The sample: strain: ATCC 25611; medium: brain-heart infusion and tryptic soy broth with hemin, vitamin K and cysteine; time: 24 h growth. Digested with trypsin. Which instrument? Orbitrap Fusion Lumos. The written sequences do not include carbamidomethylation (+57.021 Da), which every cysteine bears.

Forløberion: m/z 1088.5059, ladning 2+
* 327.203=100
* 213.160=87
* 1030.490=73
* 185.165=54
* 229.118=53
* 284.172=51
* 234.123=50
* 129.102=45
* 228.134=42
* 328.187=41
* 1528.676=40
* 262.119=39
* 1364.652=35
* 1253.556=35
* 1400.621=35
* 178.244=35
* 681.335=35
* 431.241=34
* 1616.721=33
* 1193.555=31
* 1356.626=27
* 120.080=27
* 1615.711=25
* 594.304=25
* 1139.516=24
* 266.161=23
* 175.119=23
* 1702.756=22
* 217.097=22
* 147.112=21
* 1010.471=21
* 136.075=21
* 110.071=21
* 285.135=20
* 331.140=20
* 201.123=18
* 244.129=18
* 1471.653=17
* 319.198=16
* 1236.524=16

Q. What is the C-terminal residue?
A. Residue: lysine (K).

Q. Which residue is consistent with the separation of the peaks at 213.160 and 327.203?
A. The step is 114.043; asparagine (N) has residue mass 114.043 and matches it.

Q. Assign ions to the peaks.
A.
147.112 y1 +K
284.172 y2 +H
431.241 y3 +F
594.304 y4 +Y
681.335 y5 +S
1010.471 y8 +NNT
1139.516 y9 +E
1253.556 y10 +N
1400.621 y11 +F
1471.653 y12 +A
1528.676 y13 +G
1615.711 y14 +S
1702.756 y15 +S
213.160 b2 +VL
327.203 b3 +N
129.102 y1-H2O
266.161 y2-H2O
1236.524 y10-NH3
185.165 a2
228.134 int LN
234.123 int NF-CO
262.119 int NF
285.135 int FH
110.071 immonium H
120.080 immonium F
136.075 immonium Y
1616.721 y14 isotope

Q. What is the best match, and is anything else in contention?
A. VLNFSSGAFNENNTSYFHK
Conf.: 99%

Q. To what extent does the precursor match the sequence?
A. Calc. m/z 1088.5083, error -2.2 ppm.

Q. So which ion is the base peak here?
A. m/z 327.203, ion b3, the first 3 residues (VLN), charge 1+.

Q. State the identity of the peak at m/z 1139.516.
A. At m/z 1139.516 the ion is y9, which denotes the last 9 residues (ENNTSYFHK), charge 1+.